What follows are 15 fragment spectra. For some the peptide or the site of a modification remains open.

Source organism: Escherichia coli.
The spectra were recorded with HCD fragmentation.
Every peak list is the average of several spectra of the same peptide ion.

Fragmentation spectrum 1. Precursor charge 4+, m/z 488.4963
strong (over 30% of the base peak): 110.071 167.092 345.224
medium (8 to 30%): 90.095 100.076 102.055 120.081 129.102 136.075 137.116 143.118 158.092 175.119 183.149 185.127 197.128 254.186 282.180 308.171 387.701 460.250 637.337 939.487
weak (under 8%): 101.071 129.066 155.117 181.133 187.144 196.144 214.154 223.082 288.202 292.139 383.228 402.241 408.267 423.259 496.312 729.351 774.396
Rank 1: QIYEDQLSSLHNDSK[Label:13C(6)15N(2)]R[Label:13C(6)15N(4)]
How sure: 90%
Explained intensity: 25% | Species: Escherichia coli
Peak labels:
y1: 185.127
y3: 408.267
y5: 637.337
y6: 774.396
y6++: 387.701
a1: 101.071
a2: 214.154
Imm-E: 102.055
Imm-H: 110.071
Imm-Y: 136.075

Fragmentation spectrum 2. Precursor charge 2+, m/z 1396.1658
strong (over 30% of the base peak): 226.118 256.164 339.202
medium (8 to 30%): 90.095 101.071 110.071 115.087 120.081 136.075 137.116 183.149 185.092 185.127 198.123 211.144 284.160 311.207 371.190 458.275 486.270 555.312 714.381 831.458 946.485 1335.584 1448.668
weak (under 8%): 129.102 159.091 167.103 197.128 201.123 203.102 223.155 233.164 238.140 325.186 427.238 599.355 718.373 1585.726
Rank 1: TTVPQIFIDAQ[Deamidated]HIGGC[Carbamidomethyl]DDLYALDAR[Deamidated]
How sure: 35%
Other contenders: TTVPQ[Deamidated]IFIDAQHIGGC[Carbamidomethyl]DDLYALDAR[Deamidated] (confidence 25%)
Peak labels, taking the likeliest candidate:
b2: 203.102
b2-H2O: 185.092
b3-H2O: 284.160
Imm-Q: 101.071
Imm-H: 110.071
Imm-F: 120.081
Imm-Y: 136.075

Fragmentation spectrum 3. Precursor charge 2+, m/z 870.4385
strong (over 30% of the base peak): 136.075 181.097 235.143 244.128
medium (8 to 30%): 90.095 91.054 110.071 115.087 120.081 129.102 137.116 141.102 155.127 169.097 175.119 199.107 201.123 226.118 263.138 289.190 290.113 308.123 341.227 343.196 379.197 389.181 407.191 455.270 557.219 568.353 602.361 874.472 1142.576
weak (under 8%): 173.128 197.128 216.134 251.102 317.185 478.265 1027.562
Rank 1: VYSGVVNSGDTVLN[Deamidated]SVK[Deamidated]
How sure: 30%
Other contenders: VYSGVVN[Deamidated]SGDTVLNSVK[Deamidated] (confidence 30%)
Peak labels, taking the likeliest candidate:
b2: 263.138
b4: 407.191
b4-H2O: 389.181
a2: 235.143
a4: 379.197
internal SGV-H2O: 226.118
internal SGV: 244.128
internal YSG-H2O: 290.113
internal YSG: 308.123
internal SGVV: 343.196
Imm-Y: 136.075

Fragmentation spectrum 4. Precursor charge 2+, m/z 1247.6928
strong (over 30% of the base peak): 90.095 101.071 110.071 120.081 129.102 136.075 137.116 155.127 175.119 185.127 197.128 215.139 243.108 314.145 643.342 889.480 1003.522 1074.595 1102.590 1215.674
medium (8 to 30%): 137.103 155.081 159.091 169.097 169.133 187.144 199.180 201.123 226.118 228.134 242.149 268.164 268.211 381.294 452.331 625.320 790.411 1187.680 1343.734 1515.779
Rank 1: R[Label:13C(6)15N(4)]VVYDFVNVIQGDATLNQALIK[Label:13C(6)15N(2)]
How sure: 99%
Explained intensity: 71% | Species: Escherichia coli
Peak labels:
y1: 155.127
y2: 268.211
y3: 381.294
y4: 452.331
b5: 643.342
b6: 790.411
b7: 889.480
b8: 1003.522
b9: 1102.590
b10: 1215.674
b11: 1343.734
b13: 1515.779
y1-H2O: 137.116
a9: 1074.595
a10: 1187.680
internal AL: 185.127
internal TL-CO: 187.144
internal TL-H2O: 197.128
internal TL: 215.139
internal LN: 228.134
internal IQ: 242.149
internal NQ: 243.108
internal NQA: 314.145
Imm-Q: 101.071
Imm-F: 120.081
Imm-Y: 136.075

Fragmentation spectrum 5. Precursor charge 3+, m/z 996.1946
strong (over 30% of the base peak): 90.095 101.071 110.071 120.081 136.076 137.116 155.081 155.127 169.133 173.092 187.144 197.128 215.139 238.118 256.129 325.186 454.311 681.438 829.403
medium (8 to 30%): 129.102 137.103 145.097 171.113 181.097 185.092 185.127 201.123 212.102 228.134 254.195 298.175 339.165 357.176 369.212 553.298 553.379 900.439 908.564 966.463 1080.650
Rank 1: [Propionamide]-TTITSGGTPVQIDNTAGSATANLGAVSLVK[Propionamide]
How sure: 60%
Peak labels:
b1: 173.092
y1-NH3: 201.123
b2-H2O: 256.129
b3-H2O: 369.212
a1: 145.097
Imm-Q: 101.071

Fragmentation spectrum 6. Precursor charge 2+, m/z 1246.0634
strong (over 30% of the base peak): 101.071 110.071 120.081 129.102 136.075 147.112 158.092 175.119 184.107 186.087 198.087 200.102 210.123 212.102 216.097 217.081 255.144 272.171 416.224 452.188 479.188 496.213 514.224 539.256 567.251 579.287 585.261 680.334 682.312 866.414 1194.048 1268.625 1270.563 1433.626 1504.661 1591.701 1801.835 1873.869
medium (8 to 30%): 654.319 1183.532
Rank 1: NASGTM[Carbamidomethyl]APLSAYSSTEWTYGSPR
How sure: 99%
Explained intensity: 49% | Species: Escherichia coli
Peak labels:
y1: 175.119
y2: 272.171
y4: 416.224
y5: 579.287
y6: 680.334
y7: 866.414
y10: 1183.532
y11: 1270.563
y12: 1433.626
y13: 1504.661
y14: 1591.701
y16: 1801.835
b2: 186.087
y2-NH3: 255.144
a2: 158.092
internal ASG-H2O: 198.087
internal ASG: 216.097
Imm-Y: 136.075

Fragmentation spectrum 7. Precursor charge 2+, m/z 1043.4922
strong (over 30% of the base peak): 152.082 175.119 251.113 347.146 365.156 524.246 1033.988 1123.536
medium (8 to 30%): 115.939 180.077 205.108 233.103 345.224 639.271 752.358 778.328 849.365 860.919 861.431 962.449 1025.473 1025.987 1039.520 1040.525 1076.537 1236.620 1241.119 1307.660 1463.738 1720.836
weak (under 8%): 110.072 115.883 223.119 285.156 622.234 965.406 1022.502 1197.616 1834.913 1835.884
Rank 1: [Carbamyl]-HANPC[Carbamidomethyl]GVAIGNSILDAYDR
How sure: 99%
Explained intensity: 29% | Species: Escherichia coli
Peak labels:
y1: 175.119
y4: 524.246
y5: 639.271
y6: 752.358
y10: 1123.536
y11: 1236.620
y12: 1307.660
y14: 1463.738
y16: 1720.836
y16++: 860.919
internal IGN: 285.156
Imm-H: 110.072

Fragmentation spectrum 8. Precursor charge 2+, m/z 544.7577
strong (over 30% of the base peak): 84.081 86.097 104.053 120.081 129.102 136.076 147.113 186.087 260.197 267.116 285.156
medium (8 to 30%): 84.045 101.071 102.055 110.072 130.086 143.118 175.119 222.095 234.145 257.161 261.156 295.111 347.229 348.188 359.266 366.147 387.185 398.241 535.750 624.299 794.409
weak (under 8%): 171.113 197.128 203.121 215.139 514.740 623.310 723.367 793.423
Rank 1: MYAVFQ[Deamidated]SGGK
How sure: 99%
Explained intensity: 48% | Species: Escherichia coli
Peak labels:
y1: 147.113
y3: 261.156
y4: 348.188
y6: 624.299
y7: 723.367
y8: 794.409
b2: 295.111
b3: 366.147
y1-H2O: 129.102
y1-NH3: 130.086
a2: 267.116
precursor-H2O++: 535.750
Imm-K-NH3: 84.081
Imm-M: 104.053
Imm-F: 120.081
Imm-Y: 136.076

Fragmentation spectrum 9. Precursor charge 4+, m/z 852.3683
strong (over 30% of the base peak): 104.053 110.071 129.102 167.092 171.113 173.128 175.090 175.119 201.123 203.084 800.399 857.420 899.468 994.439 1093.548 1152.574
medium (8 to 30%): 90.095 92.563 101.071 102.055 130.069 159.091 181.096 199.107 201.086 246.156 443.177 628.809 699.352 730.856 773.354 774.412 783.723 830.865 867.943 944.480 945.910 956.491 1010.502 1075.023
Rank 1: MAEENKWTDNAEPTEDSSDYH[Carbamidomethyl]VTTSQHAR
How sure: 85%
Other contenders: MAEENKWTDNAEPTEDSSDYHVTTSQH[Carbamidomethyl]AR (confidence 5%)
Explained intensity: 68% | Species: Escherichia coli
Peak labels, taking the likeliest candidate:
y1: 175.119
y2: 246.156
y6: 699.352
y7: 800.399
y8: 899.468
y9: 1093.548
y10++: 628.809
y13++: 773.354
y14++: 830.865
y16++: 945.910
y17++: 994.439
b2: 203.084
a2: 175.090
internal PT-CO: 171.113
internal VT-CO: 173.128
internal PT-H2O: 181.096
internal PT: 199.107
internal AE: 201.086
internal VT: 201.123
internal PTED: 443.177
Imm-Q: 101.071
Imm-E: 102.055
Imm-M: 104.053
Imm-H: 110.071
Imm-W: 159.091

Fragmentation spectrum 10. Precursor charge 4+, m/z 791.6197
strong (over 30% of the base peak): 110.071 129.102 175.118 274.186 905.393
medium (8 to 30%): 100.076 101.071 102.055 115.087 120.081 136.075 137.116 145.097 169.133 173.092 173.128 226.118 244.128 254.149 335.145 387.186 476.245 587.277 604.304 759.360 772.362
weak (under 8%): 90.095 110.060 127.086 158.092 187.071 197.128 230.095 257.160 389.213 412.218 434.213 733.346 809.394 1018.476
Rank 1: ATVDKPC[Carbamidomethyl]PVNMT[Carbamidomethyl]NHVYFNLDGEQSDVR
How sure: 90%
Explained intensity: 73% | Species: Escherichia coli
Peak labels:
y1: 175.118
y2: 274.186
y3: 389.213
y4: 476.245
y5: 604.304
y6: 733.346
y8: 905.393
y9: 1018.476
b2: 173.092
b4: 387.186
b7: 772.362
y1-NH3: 158.092
y2-NH3: 257.160
y5-NH3: 587.277
b3-H2O: 254.149
a2: 145.097
internal PV-CO: 169.133
internal GE: 187.071
internal PV: 197.128
internal DK: 244.128
Imm-Q: 101.071
Imm-E: 102.055
Imm-H: 110.071
Imm-F: 120.081
Imm-Y: 136.075

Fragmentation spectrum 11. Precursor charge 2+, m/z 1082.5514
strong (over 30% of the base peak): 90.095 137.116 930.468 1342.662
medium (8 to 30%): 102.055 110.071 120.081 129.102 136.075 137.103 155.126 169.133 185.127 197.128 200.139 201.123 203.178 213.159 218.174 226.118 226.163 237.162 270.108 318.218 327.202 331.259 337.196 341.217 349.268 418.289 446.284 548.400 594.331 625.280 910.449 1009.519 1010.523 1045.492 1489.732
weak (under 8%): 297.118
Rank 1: K[Carboxymethyl]VLNIFPSIDTGVC[Carboxymethyl]AASVR[Carboxymethyl]
How sure: 60%
Peak labels:
Imm-F: 120.081

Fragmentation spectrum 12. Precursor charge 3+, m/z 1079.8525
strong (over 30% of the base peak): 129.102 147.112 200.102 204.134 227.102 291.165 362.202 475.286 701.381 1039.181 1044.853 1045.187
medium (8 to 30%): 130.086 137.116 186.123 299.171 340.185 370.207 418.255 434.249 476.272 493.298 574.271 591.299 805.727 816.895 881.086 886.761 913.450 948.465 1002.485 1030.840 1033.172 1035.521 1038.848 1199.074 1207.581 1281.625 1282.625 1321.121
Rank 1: YRDER[Label:13C(6)15N(4)]YPTQSPMPLT[HexNAc]VAC[Carbamidomethyl]ASPELASGK
How sure: 25%
Other contenders: YRDER[Label:13C(6)15N(4)]YPT[HexNAc]QSPMPLTVAC[Carbamidomethyl]ASPELASGK (confidence 20%); YRDER[Label:13C(6)15N(4)]YPTQSPMPLTVAC[Carbamidomethyl]AS[HexNAc]PELASGK (confidence 10%); YRDER[Label:13C(6)15N(4)]YPTQS[HexNAc]PMPLTVAC[Carbamidomethyl]ASPELASGK (confidence 5%)
Peak labels, taking the likeliest candidate:
y1: 147.112
y2: 204.134
y3: 291.165
y4: 362.202
y5: 475.286
y7: 701.381
y1-H2O: 129.102
y1-NH3: 130.086
y2-H2O: 186.123
internal PEL: 340.185

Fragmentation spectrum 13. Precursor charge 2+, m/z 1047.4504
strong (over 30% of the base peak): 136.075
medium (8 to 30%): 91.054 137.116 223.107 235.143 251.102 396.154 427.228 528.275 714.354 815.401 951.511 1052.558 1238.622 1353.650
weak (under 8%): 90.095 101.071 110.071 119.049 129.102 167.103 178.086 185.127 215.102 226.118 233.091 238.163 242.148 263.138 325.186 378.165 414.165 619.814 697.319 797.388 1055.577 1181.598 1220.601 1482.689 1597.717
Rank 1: YSYVDEN[Deamidated]GETK[Deamidated]TWTGQ[Deamidated]GR
How sure: 35%
Other contenders: YSYVDEN[Deamidated]GETK[Deamidated]TWTGQGR[Deamidated] (confidence 20%)
Peak labels, taking the likeliest candidate:
b2: 251.102
b3: 414.165
b2-H2O: 233.091
b3-H2O: 396.154
a2: 223.107
internal VD: 215.102
internal YV-CO: 235.143
internal YV: 263.138
internal YVD: 378.165
Imm-Y: 136.075

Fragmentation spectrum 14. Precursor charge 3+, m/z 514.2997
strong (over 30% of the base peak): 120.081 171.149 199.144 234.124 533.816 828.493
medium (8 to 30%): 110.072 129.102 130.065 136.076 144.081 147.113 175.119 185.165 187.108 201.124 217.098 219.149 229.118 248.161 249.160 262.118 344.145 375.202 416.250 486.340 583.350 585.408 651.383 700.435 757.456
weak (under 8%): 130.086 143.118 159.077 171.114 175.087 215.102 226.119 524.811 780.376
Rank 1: NFLVPQGK[Propionamide]AVPATK
How sure: 90%
Explained intensity: 24% | Species: Escherichia coli
Peak labels:
y1: 147.113
y2: 248.161
y4: 416.250
b2: 262.118
b3: 375.202
y1-H2O: 129.102
y1-NH3: 130.086
y5-H2O++: 249.160
a2: 234.124
Imm-F: 120.081

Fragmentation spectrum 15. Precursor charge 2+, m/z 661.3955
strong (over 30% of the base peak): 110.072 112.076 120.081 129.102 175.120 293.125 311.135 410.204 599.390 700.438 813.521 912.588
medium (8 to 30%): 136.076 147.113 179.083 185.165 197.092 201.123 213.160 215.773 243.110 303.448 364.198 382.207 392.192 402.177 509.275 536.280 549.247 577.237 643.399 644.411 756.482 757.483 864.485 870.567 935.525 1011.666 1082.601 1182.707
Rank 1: [Acetyl]-PGNVVLTPTILR
How sure: 99%
Explained intensity: 60% | Species: Escherichia coli
Peak labels:
y1: 175.120
y5: 599.390
y6: 700.438
y7: 813.521
y8: 912.588
y9: 1011.666
b2: 197.092
b3: 311.135
b4: 410.204
b5: 509.275
b2-H2O: 179.083
b3-H2O: 293.125
b4-H2O: 392.192
a1: 112.076
a4: 382.207
internal VL-CO: 185.165
internal VL: 213.160